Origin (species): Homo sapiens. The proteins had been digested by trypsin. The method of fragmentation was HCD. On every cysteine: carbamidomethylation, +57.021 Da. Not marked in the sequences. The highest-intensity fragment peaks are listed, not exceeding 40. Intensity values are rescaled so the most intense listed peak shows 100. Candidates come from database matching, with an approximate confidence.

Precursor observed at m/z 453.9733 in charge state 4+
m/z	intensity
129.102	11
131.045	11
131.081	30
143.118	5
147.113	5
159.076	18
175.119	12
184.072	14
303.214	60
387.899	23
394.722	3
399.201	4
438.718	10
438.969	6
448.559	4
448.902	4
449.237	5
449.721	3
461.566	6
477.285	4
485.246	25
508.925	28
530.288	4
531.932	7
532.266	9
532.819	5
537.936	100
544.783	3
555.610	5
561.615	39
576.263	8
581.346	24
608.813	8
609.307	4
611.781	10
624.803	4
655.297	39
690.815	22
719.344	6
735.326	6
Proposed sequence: [Carbamyl]-SASAAAHDRDRDVDKR (confidence 0.99)
Mods: carbamylation on the N-terminus
Elemental formula: C70H117N29O28
Precursor error: +1.0 ppm
Cleavages seen: 9 of 15
Species: Homo sapiens
Measured neutral mass: 1811.864 Da
Residues the ladder does not order: A6-D8, R9-D10, R11-D14
Peak annotations: 175.12 is y1 +R; 303.21 is y2 +K; 394.72 is y6++; 530.29 is y8++ +RD; 461.57 is y11+++ +AHD; 485.25 is y12+++ +A; 508.93 is y13+++ +A; 537.94 is y14+++ +S; 561.62 is y15+++ +A; 131.05 is b1 +[Carbamyl]-S; 184.07 is b2-H2O; 449.72 is precursor-NH3++++; 131.08 is int. AS-CO; 159.08 is int. AS